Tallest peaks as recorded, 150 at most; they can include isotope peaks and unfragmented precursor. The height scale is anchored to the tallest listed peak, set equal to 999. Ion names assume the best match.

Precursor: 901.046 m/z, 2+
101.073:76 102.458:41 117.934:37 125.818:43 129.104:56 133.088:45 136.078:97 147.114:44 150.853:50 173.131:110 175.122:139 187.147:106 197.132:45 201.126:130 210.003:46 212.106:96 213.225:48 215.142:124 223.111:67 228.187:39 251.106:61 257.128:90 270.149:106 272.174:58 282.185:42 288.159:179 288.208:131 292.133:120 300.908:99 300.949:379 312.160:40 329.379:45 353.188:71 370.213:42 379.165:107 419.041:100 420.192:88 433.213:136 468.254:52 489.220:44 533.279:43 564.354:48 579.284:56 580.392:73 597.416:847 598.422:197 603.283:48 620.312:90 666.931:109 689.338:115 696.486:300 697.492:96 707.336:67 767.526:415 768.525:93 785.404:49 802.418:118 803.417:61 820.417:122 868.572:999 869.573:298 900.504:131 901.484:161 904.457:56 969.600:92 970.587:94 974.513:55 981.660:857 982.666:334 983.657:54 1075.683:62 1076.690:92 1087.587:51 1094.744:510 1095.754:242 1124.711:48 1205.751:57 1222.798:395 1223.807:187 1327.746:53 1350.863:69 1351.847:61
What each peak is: 101.073 is Imm-Q, 136.078 is Imm-Y, 173.131 is a2, 175.122 is y1, 187.147 is int. LT-CO, 197.132 is int. VP, 201.126 is b2, 215.142 is int. LT, 223.111 is int. SY-CO, 251.106 is int. SY, 257.128 is int. QQ, 270.149 is b3-H2O, 288.159 is b3, 288.208 is y2, 292.133 is int. YQ, 370.213 is int. QQL, 379.165 is int. SYQ, 420.192 is int. YQQ, 433.213 is b4-H2O, 533.279 is int. YQQL, 579.284 is b5, 580.392 is y5-NH3, 597.416 is y5, 598.422 is y5 13C, 666.931 is y12-H2O^2+, 689.338 is b6-H2O, 696.486 is y6, 697.492 is y6 13C, 767.526 is y7, 768.525 is y7 13C, 802.418 is b7-H2O, 803.417 is b7-H2O 13C, 868.572 is y8, 869.573 is y8 13C, 981.660 is y9, 982.666 is y9 13C, 1087.587 is b10-H2O, 1094.744 is y10, 1095.754 is y10 13C, 1222.798 is y11, 1223.807 is y11 13C, 1350.863 is y12
Sequence: SLSYQQLLTAVPLVLR
P(correct): 99%
Calculated monoisotopic mass: 1800.0509 Da
Matched intensity: 74%
Cleavages seen: 12 of 15

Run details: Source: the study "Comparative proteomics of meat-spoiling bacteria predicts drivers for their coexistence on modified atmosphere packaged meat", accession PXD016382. Enzymatic digestion was performed using trypsin. The peptide ions were fragmented by HCD; the mass spectrometer was Q Exactive HF-X.